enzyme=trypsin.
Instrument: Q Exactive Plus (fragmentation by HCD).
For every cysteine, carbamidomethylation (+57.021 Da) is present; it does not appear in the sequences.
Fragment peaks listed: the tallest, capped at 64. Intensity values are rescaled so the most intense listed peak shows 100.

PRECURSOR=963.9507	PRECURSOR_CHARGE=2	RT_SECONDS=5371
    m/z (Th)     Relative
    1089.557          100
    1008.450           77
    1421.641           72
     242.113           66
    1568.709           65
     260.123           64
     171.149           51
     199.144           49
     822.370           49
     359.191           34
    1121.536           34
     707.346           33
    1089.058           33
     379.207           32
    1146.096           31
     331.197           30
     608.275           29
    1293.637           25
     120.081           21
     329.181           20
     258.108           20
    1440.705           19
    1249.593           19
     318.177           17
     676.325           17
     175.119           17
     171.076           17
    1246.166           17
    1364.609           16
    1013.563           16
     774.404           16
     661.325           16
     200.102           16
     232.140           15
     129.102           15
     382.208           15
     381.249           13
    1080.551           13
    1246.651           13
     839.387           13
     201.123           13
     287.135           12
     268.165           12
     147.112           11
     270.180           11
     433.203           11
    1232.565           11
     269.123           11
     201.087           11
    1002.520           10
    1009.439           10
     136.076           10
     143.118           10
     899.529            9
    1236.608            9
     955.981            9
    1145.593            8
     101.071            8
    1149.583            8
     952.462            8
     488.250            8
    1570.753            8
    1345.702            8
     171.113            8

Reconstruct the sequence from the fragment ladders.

The neutral mass calculated from the precursor m/z 963.9507 and charge 2+ is 1925.887 Da.

y ions, from the C-terminus, starting at water plus a proton (19.018):
y1 175.119: +156.101 = R
y2 232.140: +57.021 = G
y3 379.207: +147.067 = F
y5 608.275: +229.068 = a gap consistent with D + N
y6 707.346: +99.071 = V
y7 822.370: +115.024 = D
y8 1008.450: +186.080 = W
y9 1121.536: +113.086 = L/I
y10 1249.593: +128.057 = Q
y11 1364.609: +115.016 = D
y12 1421.641: +57.032 = G
y13 1568.709: +147.068 = F
Beyond the last y ion, up to the whole peptide (MH+): 358.19 = residues left unassigned

b-ion ladder, read starting at the N-terminus, from a single proton (1.007):
b? 260.123: +259.116 = a gap consistent with C(+57.02) + V, or K + M, or M + Q
b? 359.191: +99.068 = V

These singly charged ions give only part of the sequence: [259.116 Da]VFGDQLWDV[229.068 Da]FGR. Each L may be isoleucine.

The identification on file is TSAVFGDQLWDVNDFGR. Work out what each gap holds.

259.116 Da is TSA, whose residues add up to 259.117.
229.068 Da is ND, whose residues add up to 229.070.
Peptide mass: 1925.891 Da (calculated).

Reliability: very high
What each peak is:
Q immonium: 101.071
F immonium: 120.081
internal AV-CO: 143.118
b2-H2O: 171.076
internal AV: 171.113
y1: 175.119
y2: 232.140
b3-H2O: 242.113
b3: 260.123
a4: 331.197
b4: 359.191
y3: 379.207
b5-H2O: 488.250
y5: 608.275
y6: 707.346
y7: 822.370
y8: 1008.450
y9: 1121.536
y10-NH3: 1232.565
y10: 1249.593
y11: 1364.609
y12: 1421.641
y13: 1568.709